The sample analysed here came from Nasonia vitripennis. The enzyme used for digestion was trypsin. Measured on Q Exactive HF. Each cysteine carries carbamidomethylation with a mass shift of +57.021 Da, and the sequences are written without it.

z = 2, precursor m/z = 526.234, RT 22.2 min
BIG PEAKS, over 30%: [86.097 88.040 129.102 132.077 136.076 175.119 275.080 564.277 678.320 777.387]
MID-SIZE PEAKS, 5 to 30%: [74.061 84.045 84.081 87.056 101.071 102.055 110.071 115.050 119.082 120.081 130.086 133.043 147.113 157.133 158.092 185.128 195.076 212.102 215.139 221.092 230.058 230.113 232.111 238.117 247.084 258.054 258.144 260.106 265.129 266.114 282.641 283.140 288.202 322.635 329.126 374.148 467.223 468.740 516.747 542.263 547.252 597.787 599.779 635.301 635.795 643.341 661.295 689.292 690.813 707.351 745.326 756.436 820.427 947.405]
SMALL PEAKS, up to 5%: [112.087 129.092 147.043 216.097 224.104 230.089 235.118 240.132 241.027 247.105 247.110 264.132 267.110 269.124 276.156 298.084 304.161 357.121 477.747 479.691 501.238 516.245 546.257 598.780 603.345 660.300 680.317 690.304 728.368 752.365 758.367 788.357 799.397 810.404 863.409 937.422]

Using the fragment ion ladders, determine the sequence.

Given a precursor m/z of 526.234 and a charge of 2+, the neutral mass equals 1050.453 Da.

y series, read from the C-terminus, starting from water plus a proton (19.018):
y1 175.119: +156.101 = R
y2 304.161: +129.042 = E
y3 467.223: +163.062 = Y
y4 564.277: +97.054 = P
y5 678.320: +114.043 = N
y6 777.387: +99.067 = V
y7 937.422: +160.035 = C(+57.02)
Subtracting the last y ion from MH+: 114.04 = N

b ladder from the N-terminus, baseline proton = 1.007:
b2 275.080: +274.073 = possibly C(+57.02) + N (order not shown)
b3 374.148: +99.068 = V

Peptide matched to the spectrum: NCVNPYER, computed mass 1050.455 Da.

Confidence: near certain
Annotated peaks: 175.119 (y(1)), 304.161 (y(2)), 467.223 (y(3)), 564.277 (y(4)), 282.641 (y(4)²⁺), 678.320 (y(5)), 777.387 (y(6)), 937.422 (y(7)), 275.080 (b(2)), 374.148 (b(3)), 158.092 (y(1)-NH3), 547.252 (y(4)-NH3), 661.295 (y(5)-NH3), 258.054 (b(2)-NH3), 357.121 (b(3)-NH3), 87.056 (a(1)), 247.084 (a(2)), 212.102 (internal NP), 232.111 (internal CV-CO), 260.106 (internal CV), 84.045 (E-H2O immonium), 102.055 (E immonium), 112.087 (R-NH3 immonium), 133.043 (C(cam) immonium), 136.076 (Y immonium)